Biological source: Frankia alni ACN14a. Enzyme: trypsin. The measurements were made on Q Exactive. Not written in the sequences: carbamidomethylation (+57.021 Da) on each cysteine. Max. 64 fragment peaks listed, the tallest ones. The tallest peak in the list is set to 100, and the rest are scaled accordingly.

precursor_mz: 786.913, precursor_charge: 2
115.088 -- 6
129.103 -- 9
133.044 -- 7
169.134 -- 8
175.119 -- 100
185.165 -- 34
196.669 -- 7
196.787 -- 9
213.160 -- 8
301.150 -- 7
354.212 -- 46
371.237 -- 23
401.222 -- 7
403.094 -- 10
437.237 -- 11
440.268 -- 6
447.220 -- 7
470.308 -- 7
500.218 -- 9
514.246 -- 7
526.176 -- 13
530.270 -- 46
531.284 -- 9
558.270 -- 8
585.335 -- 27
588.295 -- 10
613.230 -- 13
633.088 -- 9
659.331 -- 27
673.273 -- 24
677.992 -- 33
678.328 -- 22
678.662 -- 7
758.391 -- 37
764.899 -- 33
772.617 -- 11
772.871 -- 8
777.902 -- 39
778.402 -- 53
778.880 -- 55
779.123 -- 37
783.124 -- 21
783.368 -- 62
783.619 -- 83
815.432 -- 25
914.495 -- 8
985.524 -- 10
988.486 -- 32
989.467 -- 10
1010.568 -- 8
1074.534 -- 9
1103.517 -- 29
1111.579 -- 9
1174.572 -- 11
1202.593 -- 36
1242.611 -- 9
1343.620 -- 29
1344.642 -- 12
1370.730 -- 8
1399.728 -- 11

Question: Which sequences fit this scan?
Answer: IVTRDTEVAGCPVR (prob. 99%)

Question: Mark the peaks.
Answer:
- 175.119: y1
- 778.402: p-NH3^2+
- 354.212: y3-NH3
- 777.902: p-H2O^2+
- 758.391: y7
- 1202.593: b11
- 185.165: a2
- 988.486: y9
- 1343.620: y12-NH3
- 1103.517: y10
- 659.331: y6
- 585.335: b5
- 815.432: b7
- 371.237: y3
- 985.524: b9
- 588.295: y5
- 1242.611: y11-NH3
- 213.160: b2
- 914.495: b8
- 514.246: y4-NH3
- 133.044: C(cam) immonium
- 470.308: b4